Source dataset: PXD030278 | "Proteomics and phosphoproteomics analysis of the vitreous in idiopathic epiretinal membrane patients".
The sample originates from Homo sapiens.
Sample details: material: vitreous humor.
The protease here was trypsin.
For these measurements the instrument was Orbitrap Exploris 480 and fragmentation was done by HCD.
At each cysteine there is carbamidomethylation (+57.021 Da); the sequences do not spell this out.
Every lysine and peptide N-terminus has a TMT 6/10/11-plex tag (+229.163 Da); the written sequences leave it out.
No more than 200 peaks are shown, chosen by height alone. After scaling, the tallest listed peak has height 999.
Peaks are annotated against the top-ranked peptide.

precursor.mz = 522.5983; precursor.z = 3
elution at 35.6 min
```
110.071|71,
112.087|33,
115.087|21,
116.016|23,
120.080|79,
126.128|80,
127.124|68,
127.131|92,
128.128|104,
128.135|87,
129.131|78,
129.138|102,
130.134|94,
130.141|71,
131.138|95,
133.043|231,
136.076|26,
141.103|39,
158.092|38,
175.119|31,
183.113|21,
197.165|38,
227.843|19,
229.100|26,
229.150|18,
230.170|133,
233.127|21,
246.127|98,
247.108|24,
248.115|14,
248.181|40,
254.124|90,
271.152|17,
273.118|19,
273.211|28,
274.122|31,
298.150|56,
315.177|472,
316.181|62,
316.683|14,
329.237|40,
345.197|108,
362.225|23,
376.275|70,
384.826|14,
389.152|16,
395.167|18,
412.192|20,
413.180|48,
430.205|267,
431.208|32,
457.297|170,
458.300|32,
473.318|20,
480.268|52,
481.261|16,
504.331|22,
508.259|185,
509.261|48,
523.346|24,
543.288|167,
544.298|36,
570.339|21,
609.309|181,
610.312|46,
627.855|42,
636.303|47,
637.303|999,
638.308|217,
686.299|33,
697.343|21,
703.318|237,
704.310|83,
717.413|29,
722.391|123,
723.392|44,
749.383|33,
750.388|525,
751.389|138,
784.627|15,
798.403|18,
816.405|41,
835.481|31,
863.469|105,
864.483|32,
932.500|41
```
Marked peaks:
* 637.30 = b3
* 750.39 = b4
* 315.18 = y3
* 430.21 = y4
* 703.32 = y6
* 133.04 = imm(C(cam))
* 638.31 = b3 M+1
* 508.26 = b2
* 609.31 = a3
* 543.29 = y5
* 751.39 = b4 M+1
* 230.17 = whole tag
* 722.39 = a4
* 345.20 = b1
* 863.47 = b5
* 128.13 = tag reporter
* 129.14 = tag reporter
* 246.13 = int. LC-28
* 131.14 = tag reporter
* 130.13 = tag reporter
* 127.13 = tag reporter
* 128.14 = tag reporter
* 126.13 = tag reporter
* 129.13 = tag reporter
* 130.14 = tag reporter
* 127.12 = tag reporter
* 316.18 = y3 M+1
* 298.15 = y3-17
* 480.27 = a2
* 413.18 = y4-17
* 509.26 = b2 M+1
* 610.31 = a3 M+1
* 723.39 = a4 M+1
* 816.41 = y7
* 158.09 = y3^2+
* 112.09 = imm(R-17)
* 686.30 = y6-17
* 431.21 = y4 M+1
* 175.12 = y1
* 835.48 = a5
* 274.12 = int. LC
* 136.08 = imm(Y)
* 412.19 = y4-18
* 389.15 = int. CLD
Sequences that fit:
1. DYELLCLDGT[Dehydrated]R: good, 85%
Mods: dehydration on T10; Calculated mass: 1564.7758 Da; Precursor mass error: -1.8 ppm; Matched intensity: 79%; Bonds covered: 9 of 10; Measured neutral mass: 1564.773 Da; Residues the ladder does not order: G9-T10